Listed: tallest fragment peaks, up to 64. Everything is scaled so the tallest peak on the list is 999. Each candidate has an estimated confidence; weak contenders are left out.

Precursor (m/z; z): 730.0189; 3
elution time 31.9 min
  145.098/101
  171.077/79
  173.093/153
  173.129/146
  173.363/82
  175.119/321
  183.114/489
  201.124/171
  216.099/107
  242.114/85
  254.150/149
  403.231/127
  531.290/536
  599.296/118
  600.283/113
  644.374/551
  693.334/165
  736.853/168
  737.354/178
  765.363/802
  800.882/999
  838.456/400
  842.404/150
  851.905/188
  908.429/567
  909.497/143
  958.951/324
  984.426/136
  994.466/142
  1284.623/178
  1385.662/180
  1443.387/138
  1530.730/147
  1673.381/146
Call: VTATNTAGSTSC[Carbamidomethyl]QAH[Carbamidomethyl]LQVER
Confidence: strong, 90%
Molecular formula: C87H146N30O34S | Mass error: +0.5 ppm | Intensity explained: 87% | Bond coverage: 15 of 19 | Source protein: Titin (Ttn, A2ASS6) | Protein positions: 33656-33675 | Neutral mass: 2187.035 Da | Order taken from the database: V1-T2, N5-T6, C12-Q13, V18-E19
Annotation:
145.10,internal TA-CO
173.09,internal TA
173.13,a2
175.12,y1
183.11,b2-H2O
201.12,b2
216.10,internal TN
254.15,b3-H2O
403.23,y3
531.29,y4
599.30,y9^2
644.37,y5
693.33,y11^2
736.85,y12^2
737.35,y12^2+i
765.36,y13^2
800.88,y14^2
838.46,y6
842.40,y15-H2O^2
908.43,y16^2
909.50,y7
958.95,y17^2
994.47,y18^2
1284.62,y10
1385.66,y11

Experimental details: The sample was obtained from Mus musculus. Sample details: material: soleus muscle fiber sarcoplasm, laser-microdissected; extract: tryptic digest. Protease used: trypsin. Acquired on Q Exactive.